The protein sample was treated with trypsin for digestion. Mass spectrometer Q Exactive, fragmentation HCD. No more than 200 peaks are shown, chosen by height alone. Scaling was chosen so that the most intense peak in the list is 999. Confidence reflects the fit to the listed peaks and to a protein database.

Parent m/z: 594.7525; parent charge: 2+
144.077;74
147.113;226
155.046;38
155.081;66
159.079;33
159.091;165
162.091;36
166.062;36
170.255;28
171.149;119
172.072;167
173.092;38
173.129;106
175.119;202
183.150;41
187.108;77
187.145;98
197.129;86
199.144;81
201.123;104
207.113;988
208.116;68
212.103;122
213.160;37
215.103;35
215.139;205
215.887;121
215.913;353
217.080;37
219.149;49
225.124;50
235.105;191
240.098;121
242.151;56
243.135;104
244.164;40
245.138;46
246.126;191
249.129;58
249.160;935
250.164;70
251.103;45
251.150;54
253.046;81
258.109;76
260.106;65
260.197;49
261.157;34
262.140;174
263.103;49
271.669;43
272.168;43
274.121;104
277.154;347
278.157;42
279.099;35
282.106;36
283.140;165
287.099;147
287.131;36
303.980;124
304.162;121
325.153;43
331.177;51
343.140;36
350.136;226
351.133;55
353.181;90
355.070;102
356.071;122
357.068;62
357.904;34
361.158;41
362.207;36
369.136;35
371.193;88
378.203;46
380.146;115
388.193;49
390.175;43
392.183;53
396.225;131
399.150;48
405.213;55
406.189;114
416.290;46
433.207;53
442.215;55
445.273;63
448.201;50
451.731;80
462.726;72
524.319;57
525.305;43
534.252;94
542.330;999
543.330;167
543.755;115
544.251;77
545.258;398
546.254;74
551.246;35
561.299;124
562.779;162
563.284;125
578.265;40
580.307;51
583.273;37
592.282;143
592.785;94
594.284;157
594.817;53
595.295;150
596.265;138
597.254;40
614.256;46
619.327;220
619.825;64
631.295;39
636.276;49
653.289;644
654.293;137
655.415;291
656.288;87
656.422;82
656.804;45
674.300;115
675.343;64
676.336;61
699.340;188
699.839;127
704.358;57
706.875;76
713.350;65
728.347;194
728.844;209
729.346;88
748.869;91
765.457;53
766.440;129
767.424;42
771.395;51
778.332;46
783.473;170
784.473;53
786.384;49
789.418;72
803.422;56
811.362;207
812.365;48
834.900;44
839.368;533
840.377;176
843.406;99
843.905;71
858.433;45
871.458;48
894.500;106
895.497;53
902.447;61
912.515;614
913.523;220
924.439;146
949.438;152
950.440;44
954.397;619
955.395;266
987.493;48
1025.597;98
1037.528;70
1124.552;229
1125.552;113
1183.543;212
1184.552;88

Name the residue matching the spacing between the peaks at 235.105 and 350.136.
Here the gap is 115.031, a match for aspartate (D) with its residue mass of 115.027.

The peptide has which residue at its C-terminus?
It is arginine (R).

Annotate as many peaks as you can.
175.119 y1; 304.162 y2; 433.207 y3; 653.289 y5; 839.368 y6; 954.397 y7; 235.105 b2; 350.136 b3; 207.113 a2; 159.091 W immonium; 208.116 a2 M+1; 654.293 y5 M+1; 840.377 y6 M+1; 955.395 y7 M+1

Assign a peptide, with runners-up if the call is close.
- SFDWGYEER (99%)
Probably mixed in: NGDVC[Carbamidomethyl]ISILHEPGEDK [z=3] - 147.113 y1; 172.072 b2; 262.140 y2; 287.099 b3; 448.201 y4; 545.258 y5; 674.300 y6; 811.362 y7; 924.439 y8; 1037.528 y9; 1124.552 y10